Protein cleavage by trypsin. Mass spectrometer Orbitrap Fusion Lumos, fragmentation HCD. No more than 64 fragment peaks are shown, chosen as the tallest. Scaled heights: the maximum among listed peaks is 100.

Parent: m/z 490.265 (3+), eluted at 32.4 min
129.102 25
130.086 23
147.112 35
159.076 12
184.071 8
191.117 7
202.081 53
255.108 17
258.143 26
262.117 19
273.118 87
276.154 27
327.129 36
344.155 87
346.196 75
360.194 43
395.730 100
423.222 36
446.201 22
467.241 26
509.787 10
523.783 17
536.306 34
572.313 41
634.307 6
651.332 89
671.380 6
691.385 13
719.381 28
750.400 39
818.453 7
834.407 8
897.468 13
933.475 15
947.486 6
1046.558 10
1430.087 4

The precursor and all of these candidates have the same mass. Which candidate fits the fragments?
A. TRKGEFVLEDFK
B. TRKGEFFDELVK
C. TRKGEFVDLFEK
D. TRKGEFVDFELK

Option C. Series b and y, matched ions: 8 for A, 6 for B, 15 for C and 11 for D.

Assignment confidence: 0.99
What each peak is: {"651.332": "y5", "360.194": "b6++", "572.313": "b5", "750.400": "y6", "423.222": "y3", "147.112": "y1", "536.306": "y4", "719.381": "b6", "276.154": "y2", "258.143": "y2-H2O", "467.241": "b8++", "129.102": "y1-H2O", "130.086": "y1-NH3", "523.783": "b9++", "933.475": "b8", "897.468": "y7", "691.385": "a6", "1046.558": "b9", "818.453": "b7", "634.307": "y5-NH3"}